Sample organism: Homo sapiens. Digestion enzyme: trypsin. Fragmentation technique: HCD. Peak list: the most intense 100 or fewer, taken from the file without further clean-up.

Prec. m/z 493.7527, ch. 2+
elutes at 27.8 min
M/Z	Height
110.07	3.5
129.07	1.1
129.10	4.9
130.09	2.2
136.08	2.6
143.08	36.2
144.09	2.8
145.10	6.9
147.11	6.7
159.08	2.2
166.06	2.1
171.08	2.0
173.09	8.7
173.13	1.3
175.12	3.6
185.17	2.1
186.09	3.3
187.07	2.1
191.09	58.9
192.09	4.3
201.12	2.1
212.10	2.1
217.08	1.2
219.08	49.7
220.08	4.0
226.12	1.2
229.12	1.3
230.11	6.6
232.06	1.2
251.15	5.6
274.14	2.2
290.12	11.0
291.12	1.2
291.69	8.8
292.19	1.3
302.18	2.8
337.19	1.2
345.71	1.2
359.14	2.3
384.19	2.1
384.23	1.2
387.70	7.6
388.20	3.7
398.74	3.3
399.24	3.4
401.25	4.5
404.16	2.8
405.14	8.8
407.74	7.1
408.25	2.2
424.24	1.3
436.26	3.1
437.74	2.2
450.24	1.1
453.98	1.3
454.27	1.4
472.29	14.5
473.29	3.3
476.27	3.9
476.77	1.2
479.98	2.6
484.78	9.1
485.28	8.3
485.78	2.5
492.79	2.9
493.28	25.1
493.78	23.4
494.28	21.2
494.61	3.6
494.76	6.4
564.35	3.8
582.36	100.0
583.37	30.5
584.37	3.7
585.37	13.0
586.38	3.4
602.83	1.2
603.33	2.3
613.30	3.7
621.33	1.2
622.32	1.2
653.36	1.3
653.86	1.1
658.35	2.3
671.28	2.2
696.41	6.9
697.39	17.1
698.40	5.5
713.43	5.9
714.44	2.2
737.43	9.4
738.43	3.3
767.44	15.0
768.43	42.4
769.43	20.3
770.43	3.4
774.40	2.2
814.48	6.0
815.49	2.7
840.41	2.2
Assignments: 147.11 = y1 | 582.36 = y6 | 291.69 = y6(2+) | 697.39 = y7 | 768.43 = y8 | 450.24 = y9(2+) | 219.08 = b2 | 290.12 = b3 | 405.14 = b4 | 840.41 = b9 | 129.10 = y1-H2O | 130.09 = y1-NH3 | 191.09 = a2 | 143.08 = internal AA | 159.08 = internal AN(deam)-CO | 187.07 = internal AN(deam) | 337.19 = internal PPAA | 436.26 = internal PPAAV | 144.09 = internal AA isotope | 192.09 = a2 isotope | 220.08 = b2 isotope | 291.12 = b3 isotope | 292.19 = y6(2+) isotope | 583.37 = y6 isotope | 584.37 = y6 2nd isotope | 698.40 = y7 isotope | 769.43 = y8 isotope | 770.43 = y8 2nd isotope
Hits: {"SMAN(deam)PPAAVK": 0.90}
Modified residues: deamidation on N4; Theoretical neutral mass: 985.4903 Da; Share of listed intensity explained: 57%; Bond coverage: 5 of 9; Protein match: Cytoplasmic dynein 1 heavy chain 1 (DYNC1H1, Q14204); Location: 3309-3318; Neutral mass: 985.491 Da; Residues the ladder does not order: P5-V9